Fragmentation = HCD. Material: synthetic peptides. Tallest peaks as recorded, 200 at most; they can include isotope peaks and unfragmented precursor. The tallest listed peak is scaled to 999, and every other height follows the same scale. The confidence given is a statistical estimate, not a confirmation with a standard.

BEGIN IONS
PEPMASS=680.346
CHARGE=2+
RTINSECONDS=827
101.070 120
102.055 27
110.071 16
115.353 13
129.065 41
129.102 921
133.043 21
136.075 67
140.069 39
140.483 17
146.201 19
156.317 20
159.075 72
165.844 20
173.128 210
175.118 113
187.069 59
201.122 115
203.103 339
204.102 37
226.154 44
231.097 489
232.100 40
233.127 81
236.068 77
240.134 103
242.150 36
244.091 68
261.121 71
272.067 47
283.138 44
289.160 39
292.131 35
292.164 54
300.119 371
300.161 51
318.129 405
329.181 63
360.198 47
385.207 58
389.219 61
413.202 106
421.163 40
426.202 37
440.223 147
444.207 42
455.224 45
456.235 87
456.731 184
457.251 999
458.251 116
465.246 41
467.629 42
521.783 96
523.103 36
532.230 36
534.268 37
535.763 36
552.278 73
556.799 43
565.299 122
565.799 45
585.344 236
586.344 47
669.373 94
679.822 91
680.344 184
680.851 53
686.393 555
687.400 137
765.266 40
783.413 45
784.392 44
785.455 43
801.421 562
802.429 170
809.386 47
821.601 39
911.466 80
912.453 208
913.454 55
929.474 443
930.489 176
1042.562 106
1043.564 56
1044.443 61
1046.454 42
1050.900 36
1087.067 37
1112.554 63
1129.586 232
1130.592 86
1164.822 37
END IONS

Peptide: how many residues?
12 residues.

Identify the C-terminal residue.
Arginine (R)

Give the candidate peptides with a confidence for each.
{"TESLQDTKPANR": "secure"}

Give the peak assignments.
- imm(Q), 101.070
- imm(E), 102.055
- internal SL-CO, 173.128
- y1, 175.118
- internal SL, 201.122
- a2, 203.103
- internal KP, 226.154
- b2, 231.097
- b2 iso1, 232.100
- internal LQ, 242.150
- internal QD, 244.091
- internal PAN, 283.138
- y2, 289.160
- b3-H2O, 300.119
- b3, 318.129
- internal SLQ, 329.181
- y3, 360.198
- b4-H2O, 413.202
- y4-NH3, 440.223
- internal SLQD, 444.207
- y8-H2O^2, 456.235
- y8-NH3^2, 456.731
- y4, 457.251
- y4 iso1, 458.251
- y8^2, 465.246
- y9^2, 521.783
- y10^2, 565.299
- y10^2 iso1, 565.799
- y5, 585.344
- y5 iso1, 586.344
- y6-NH3, 669.373
- precursor^2, 680.344
- precursor^2 iso1, 680.851
- y6, 686.393
- y6 iso1, 687.400
- y7-H2O, 783.413
- y7-NH3, 784.392
- y7, 801.421
- y7 iso1, 802.429
- y8-H2O, 911.466
- y8-NH3, 912.453
- y8-NH3 iso1, 913.454
- y8, 929.474
- y9, 1042.562
- y9 iso1, 1043.564
- y10-NH3, 1112.554
- y10, 1129.586
- y10 iso1, 1130.592

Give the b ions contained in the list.
b2 and b3.